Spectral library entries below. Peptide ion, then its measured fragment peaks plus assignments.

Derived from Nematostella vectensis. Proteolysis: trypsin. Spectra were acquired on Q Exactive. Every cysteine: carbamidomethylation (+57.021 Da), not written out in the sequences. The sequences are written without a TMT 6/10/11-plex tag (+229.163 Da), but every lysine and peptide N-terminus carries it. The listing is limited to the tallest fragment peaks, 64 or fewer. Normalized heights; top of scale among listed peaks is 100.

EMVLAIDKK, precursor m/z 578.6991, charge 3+
```
110.071;10
112.087;4
120.081;21
136.075;4
158.092;7
158.135;13
175.118;20
176.159;23
188.159;13
229.166;4
230.169;90 <intact tag>
245.125;5
248.180;4
317.201;12
331.219;11 <a1>
359.211;32 <b1>
366.767;6
376.274;17 <y1>
388.274;5
416.269;17 <y3-NH3++>
462.257;5 <a2>
473.325;7
490.252;23 <b2>
561.325;6 <a3>
572.695;4 <precursor-H2O+++>
575.405;15
589.319;30 <b3>
660.389;9
670.327;4
688.439;18 <y8++>
721.360;5
733.531;84 <y2>
740.369;10
759.510;5
773.440;20 <b5>
779.475;5
787.505;18
787.976;7
807.456;4
848.557;16 <y3>
872.594;6
874.552;6
886.523;8 <b6>
900.589;8
961.641;16 <y4>
987.634;5
997.509;8
998.505;22
1001.551;21 <b7>
1032.678;20 <y5>
1127.714;12
1137.621;5
1145.761;25 <y6>
1155.633;57
1244.829;13 <y7>
1274.782;5
1358.804;4 <b8>
1376.824;9
1403.804;24
1417.822;17
1419.818;21
1504.912;18
1558.926;18
1575.949;100
```
Confidence in the match: 99%

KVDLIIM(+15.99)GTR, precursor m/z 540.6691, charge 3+
```
104.053;2 <imm(M)>
110.071;8
112.087;2 <imm(R-NH3)>
120.080;3
136.075;2
158.092;5 <y1-NH3>
158.134;2
175.118;12 <y1>
176.159;4
188.159;2
230.169;22 <intact tag>
248.180;8
259.139;4 <y2-NH3>
284.134;2
315.258;3
333.186;2 <y3>
374.190;2
376.274;10
399.196;2
400.770;4
416.223;3 <y4-CH4SO>
463.305;2
489.357;4
505.841;2
518.999;5
529.307;4 <y5-CH4SO>
559.431;6 <a1>
587.425;6 <b1>
610.373;3
642.390;2 <y6-CH4SO>
658.498;7 <a2>
685.497;4
699.434;11
729.535;2
731.458;2
736.461;3
755.474;9 <y7-CH4SO>
772.541;1
801.519;42 <b3>
870.492;3
886.609;2 <a4>
914.603;13 <b4>
921.577;2
969.568;2 <y9-CH4SO>
982.678;2
999.691;11 <a5>
1027.687;19 <b5>
1079.717;20
1112.775;13 <a6>
1140.770;8 <b6>
1223.806;3 <b7-CH4SO>
1241.730;3
1280.828;2 <b8-CH4SO>
1326.825;2 <b8-H2O>
1380.830;2
1398.859;27
1410.748;2
1462.881;4
1493.952;2
1499.924;3
1511.967;2
1537.967;3
1555.986;100
1604.960;4
```
Confidence in the match: 99%

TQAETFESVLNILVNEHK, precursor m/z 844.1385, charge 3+
```
102.055;11 <imm(E)>
110.071;26 <imm(H)>
120.080;62 <imm(F)>
123.116;4
136.075;4
159.112;7 <SV-CO internal>
174.130;4
176.159;6
181.060;5
183.112;4
185.164;7 <VL-CO internal>
187.107;6 <SV internal>
199.070;11
200.138;15 <LN-CO internal>
202.107;6
213.159;6 <VL internal>
227.174;4 <IL internal>
228.133;32 <LN internal>
230.169;51 <intact tag>
249.122;6 <TF internal>
277.117;16 <FE internal>
321.690;4 <y3++>
327.201;7 <VLN internal>
331.216;7 <b1>
341.217;12 <LNI internal>
346.138;20 <FES-H2O internal>
364.147;4 <FES internal>
376.274;69 <y1>
378.164;5 <ETF internal>
433.296;7
447.186;6
459.275;9 <b2>
513.332;83 <y2>
530.311;13 <b3>
624.363;19 <y3-H2O>
642.374;23 <y3>
659.353;39 <b4>
739.391;8 <y4-NH3>
742.390;34 <b5-H2O>
756.417;88 <y4>
760.400;75 <b5>
767.386;4
855.485;66 <y5>
865.468;5
879.475;4 <a6>
889.458;40 <b6-H2O>
907.468;49 <b6>
950.553;4 <y6-H2O>
968.568;61 <y6>
978.554;5
1018.499;8 <b7-H2O>
1036.511;53 <b7>
1081.653;15 <y7>
1087.521;16
1105.532;100 <b8-H2O>
1123.543;66 <b8>
1194.608;5 <a9>
1195.702;16 <y8>
1204.599;59 <b9-H2O>
1222.609;31 <b9>
1308.775;8 <y9>
1335.693;19 <b10>
1449.736;14 <b11>
1562.817;23 <b12>
```
Confidence in the match: 99%